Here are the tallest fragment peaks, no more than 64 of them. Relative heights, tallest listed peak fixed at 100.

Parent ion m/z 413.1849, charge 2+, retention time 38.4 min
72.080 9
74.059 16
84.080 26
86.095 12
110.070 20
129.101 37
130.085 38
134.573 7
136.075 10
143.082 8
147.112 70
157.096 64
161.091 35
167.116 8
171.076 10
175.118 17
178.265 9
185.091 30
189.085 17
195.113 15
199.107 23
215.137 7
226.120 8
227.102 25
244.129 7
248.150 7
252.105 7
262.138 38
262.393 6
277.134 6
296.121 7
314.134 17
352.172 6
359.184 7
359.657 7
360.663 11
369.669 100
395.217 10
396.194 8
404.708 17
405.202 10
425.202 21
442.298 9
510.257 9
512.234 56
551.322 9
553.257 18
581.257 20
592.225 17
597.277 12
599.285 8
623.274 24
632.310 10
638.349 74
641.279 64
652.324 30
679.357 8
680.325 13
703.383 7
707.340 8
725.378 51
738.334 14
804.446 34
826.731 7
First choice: SPESYDK, high, 99%
PTMs: none
Calculated mass: 824.3552 Da
Mass error: +0.0 ppm
Explained intensity: 53%
Cleavages seen: 6 of 6
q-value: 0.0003
Assigned peaks: y1 at 147.112 | y2 at 262.138 | y3 at 425.202 | y4 at 512.234 | y5 at 641.279 | y6 at 738.334 | y6++ at 369.669 | b2 at 185.091 | b3 at 314.134 | y1-H2O at 129.101 | y1-NH3 at 130.085 | y2-H2O at 244.129 | y5-H2O at 623.274 | y6-H2O++ at 360.663 | b3-H2O at 296.121 | a2 at 157.096 | internal-PE-CO at 199.107 | internal-PE at 227.102 | internal-PESYD at 592.225 | immonium K-NH3 at 84.080 | immonium Y at 136.075

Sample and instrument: Conditions of this sample: organism: Saccharomyces cerevisiae. Peptides were generated by digestion with trypsin. Fragmentation type: HCD.